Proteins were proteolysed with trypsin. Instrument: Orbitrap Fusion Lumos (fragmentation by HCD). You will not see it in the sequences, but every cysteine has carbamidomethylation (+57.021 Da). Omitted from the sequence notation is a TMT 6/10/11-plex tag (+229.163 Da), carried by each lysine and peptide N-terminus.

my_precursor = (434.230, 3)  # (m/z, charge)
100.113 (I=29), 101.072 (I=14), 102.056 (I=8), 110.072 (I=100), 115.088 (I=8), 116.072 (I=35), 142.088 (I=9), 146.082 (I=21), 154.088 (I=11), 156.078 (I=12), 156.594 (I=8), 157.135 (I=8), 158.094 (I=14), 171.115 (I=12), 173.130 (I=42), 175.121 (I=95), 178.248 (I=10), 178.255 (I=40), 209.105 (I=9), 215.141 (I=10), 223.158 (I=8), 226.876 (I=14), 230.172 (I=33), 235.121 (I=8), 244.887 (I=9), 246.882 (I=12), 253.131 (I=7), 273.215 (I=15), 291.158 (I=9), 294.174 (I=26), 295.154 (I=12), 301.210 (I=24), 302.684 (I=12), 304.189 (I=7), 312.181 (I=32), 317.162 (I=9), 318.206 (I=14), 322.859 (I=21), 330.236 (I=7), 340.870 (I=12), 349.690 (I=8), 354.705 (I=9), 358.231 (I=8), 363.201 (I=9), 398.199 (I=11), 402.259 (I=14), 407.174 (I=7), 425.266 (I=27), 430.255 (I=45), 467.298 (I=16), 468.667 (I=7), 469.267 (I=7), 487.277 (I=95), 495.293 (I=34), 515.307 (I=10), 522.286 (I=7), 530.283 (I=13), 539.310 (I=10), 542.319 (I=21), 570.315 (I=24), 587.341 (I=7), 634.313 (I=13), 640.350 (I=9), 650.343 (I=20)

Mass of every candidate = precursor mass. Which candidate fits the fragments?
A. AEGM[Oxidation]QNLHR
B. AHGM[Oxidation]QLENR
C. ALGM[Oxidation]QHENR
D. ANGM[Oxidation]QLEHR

The answer is AEGM[Oxidation]QNLHR, option A.

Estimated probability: 99%
Explained peaks:
- imm Q, 101.072
- imm E, 102.056
- imm H, 110.072
- y2^2+, 156.594
- y1-NH3, 158.094
- y1, 175.121
- cleaved tag, 230.172
- a1, 273.215
- y2-NH3, 295.154
- b1, 301.210
- y2, 312.181
- a2, 402.259
- y3, 425.266
- b2, 430.255
- b3-H2O, 469.267
- b3, 487.277
- y4-NH3, 522.286
- y4, 539.310
- b4-CH4SO, 570.315
- b4, 634.313
- y5-NH3, 650.343